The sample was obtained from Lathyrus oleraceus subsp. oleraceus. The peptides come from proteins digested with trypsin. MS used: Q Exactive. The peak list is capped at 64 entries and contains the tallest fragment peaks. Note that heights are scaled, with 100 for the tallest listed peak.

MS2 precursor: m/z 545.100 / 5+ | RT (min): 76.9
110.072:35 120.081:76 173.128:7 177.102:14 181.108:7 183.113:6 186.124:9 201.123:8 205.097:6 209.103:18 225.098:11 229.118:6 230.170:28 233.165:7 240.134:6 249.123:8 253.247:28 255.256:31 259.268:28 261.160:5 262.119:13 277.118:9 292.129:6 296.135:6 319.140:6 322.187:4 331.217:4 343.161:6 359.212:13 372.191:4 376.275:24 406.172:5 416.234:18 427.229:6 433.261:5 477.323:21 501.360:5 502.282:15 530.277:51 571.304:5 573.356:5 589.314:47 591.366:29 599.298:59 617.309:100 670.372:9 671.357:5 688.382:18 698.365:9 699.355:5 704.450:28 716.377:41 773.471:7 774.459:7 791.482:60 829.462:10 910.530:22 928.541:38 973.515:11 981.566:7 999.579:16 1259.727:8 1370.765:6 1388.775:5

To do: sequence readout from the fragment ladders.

Precursor: m/z 545.100; charge: 5+; neutral mass: 2720.464 Da.

Take water plus a proton (19.018) as the start and read the y series from the C-terminus:
y1 376.275: +357.257 = K(+229.16)
y2 477.323: +101.048 = T
y3 591.366: +114.043 = N
y4 704.450: +113.084 = L/I
y5 791.482: +87.032 = S
y6 928.541: +137.059 = H
y7 999.579: +71.038 = A
y9 1259.727: +260.148 = a gap that could be F + L/I
y10 1388.775: +129.048 = E
From the end of the y ladder to the whole peptide (MH+): 1332.70 = a gap of unknown composition

Stepping through the b ions from the N-terminus, beginning from a proton (1.007):
b1 359.212: +358.205 = E with the terminal +229.16
b2 416.234: +57.022 = G
b3 530.277: +114.043 = N
b4 617.309: +87.032 = S
b5 716.377: +99.068 = V
b6 829.462: +113.085 = L/I
b8 973.515: +144.053 = a gap that could be G + S

From b 973.515, y 1388.775 and the neutral mass: 360.19 = a gap of unknown composition

These singly charged ions give only part of the sequence: (+229.16)-EGNSVL[144.053 Da][360.19 Da]E[260.148 Da]AHSLNTK(+229.16). L is written for L/I.

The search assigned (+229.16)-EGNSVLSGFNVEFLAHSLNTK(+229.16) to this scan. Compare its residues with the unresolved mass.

144.053: SG, 144.053 by calculation
360.19: FNV, 360.180 by calculation
260.148: FL, 260.152 by calculation
The peptide's calculated mass is 2720.454 Da.

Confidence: 99%
Peaks accounted for: 110.072 (Imm-H) | 120.081 (Imm-F) | 173.128 (int. LS-CO) | 177.102 (int. GF-CO) | 181.108 (int. AH-CO) | 183.113 (int. LS-H2O) | 201.123 (int. LS) | 205.097 (int. GF) | 209.103 (int. AH) | 225.098 (int. HS) | 229.118 (int. VE) | 230.170 (cleaved tag) | 233.165 (int. FL-CO) | 249.123 (int. EF-CO) | 261.160 (int. FL) | 262.119 (int. FN) | 277.118 (int. EF) | 292.129 (int. SGF) | 296.135 (int. AHS) | 319.140 (int. GFN) | 322.187 (int. LAH) | 331.217 (a(1)) | 343.161 (int. NVE) | 359.212 (b(1)) | 376.275 (y(1)) | 406.172 (int. SGFN) | 416.234 (b(2)) | 477.323 (y(2)) | 502.282 (a(3)) | 530.277 (b(3)) | 573.356 (y(3)-H2O) | 589.314 (a(4)) | 591.366 (y(3)) | 599.298 (b(4)-H2O) | 617.309 (b(4)) | 688.382 (a(5)) | 698.365 (b(5)-H2O) | 699.355 (b(5)-NH3) | 704.450 (y(4)) | 716.377 (b(5)) | 773.471 (y(5)-H2O) | 774.459 (y(5)-NH3) | 791.482 (y(5)) | 829.462 (b(6)) | 910.530 (y(6)-H2O) | 928.541 (y(6)) | 973.515 (b(8)) | 981.566 (y(7)-H2O) | 999.579 (y(7)) | 1259.727 (y(9)) | 1370.765 (y(10)-H2O) | 1388.775 (y(10))